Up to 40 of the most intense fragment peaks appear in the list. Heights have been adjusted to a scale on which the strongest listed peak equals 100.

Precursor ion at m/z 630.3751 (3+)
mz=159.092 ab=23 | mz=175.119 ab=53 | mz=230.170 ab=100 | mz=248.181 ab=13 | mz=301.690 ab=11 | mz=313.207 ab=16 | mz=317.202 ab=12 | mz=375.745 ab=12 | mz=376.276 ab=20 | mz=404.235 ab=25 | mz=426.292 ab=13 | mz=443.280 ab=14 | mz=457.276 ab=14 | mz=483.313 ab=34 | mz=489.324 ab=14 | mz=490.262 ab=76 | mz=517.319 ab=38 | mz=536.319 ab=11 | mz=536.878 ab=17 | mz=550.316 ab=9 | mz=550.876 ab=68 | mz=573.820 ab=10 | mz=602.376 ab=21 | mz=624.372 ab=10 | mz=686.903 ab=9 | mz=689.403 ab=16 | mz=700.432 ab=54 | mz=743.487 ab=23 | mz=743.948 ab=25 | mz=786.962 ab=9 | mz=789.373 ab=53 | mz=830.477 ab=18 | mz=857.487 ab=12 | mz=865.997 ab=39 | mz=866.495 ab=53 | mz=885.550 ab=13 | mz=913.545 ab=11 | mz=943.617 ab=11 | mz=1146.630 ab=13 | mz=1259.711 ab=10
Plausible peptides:
- (tmt)-SSILIK(tmt)PSDSVER | 99%
Molecular formula: C77[13C]8H147N19[15N]2O26; Calculated mass: 1888.1035 Da; Intensity explained: 60%; From protein: Leucine zipper protein 1 (Luzp1, Q9ESV1); Location: 878-890; Protein's organism: Rattus norvegicus; Neutral mass: 1888.103 Da; Order not fixed by the main ion series: P7-D9, V11-E12
Matched peaks: 175.119: y_1; 230.170: tag ion; 317.202: b_1; 404.235: b_2; 489.324: a_3; 490.262: y_4; 517.319: b_3; 550.876: b_6++; 573.820: y_8++; 624.372: precursor-H2O+++; 686.903: y_10++; 700.432: b_9++; 743.487: b_5; 743.948: b_10++; 786.962: y_12++; 789.373: y_7; 1146.630: y_8; 1259.711: y_9

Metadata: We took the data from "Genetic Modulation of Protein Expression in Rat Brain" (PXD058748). This sample is of Rattus norvegicus origin. The sample: material: whole brain. Proteolysis: trypsin. Spectra were recorded on Orbitrap Fusion using HCD fragmentation.